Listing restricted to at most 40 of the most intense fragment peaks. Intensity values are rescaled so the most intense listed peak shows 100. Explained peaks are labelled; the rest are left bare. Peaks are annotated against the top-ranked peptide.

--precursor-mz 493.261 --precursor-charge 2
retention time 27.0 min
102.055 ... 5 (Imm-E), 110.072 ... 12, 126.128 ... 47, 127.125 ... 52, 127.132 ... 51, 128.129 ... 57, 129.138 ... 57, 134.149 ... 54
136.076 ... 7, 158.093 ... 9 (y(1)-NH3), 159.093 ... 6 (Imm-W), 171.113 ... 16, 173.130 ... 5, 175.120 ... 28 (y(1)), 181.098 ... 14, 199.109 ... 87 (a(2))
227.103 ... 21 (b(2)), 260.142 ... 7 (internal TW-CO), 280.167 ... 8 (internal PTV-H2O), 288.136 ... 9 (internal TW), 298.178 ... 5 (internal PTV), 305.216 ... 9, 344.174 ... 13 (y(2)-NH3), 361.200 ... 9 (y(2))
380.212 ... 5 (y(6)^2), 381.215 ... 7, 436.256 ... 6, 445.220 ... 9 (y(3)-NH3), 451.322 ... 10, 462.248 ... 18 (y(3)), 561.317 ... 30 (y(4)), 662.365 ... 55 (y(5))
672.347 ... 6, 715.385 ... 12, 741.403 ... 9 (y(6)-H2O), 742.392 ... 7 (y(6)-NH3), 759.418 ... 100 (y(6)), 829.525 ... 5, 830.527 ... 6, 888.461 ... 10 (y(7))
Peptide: PEPTVTWR
Assignment confidence: near certain
Chemical formula: C45H68N12O13
Monoisotopic mass: 984.5029 Da
Explained intensity: 51%
Backbone bonds with an ion: 7 of 7
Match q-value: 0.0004
Precursor neutral mass: 984.507 Da

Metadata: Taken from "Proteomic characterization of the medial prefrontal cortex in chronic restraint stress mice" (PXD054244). Taxon: Mus musculus. Recorded for this sample: material: medial prefrontal cortex. Protein cleavage by trypsin. Acquisition instrument: Orbitrap Fusion Lumos.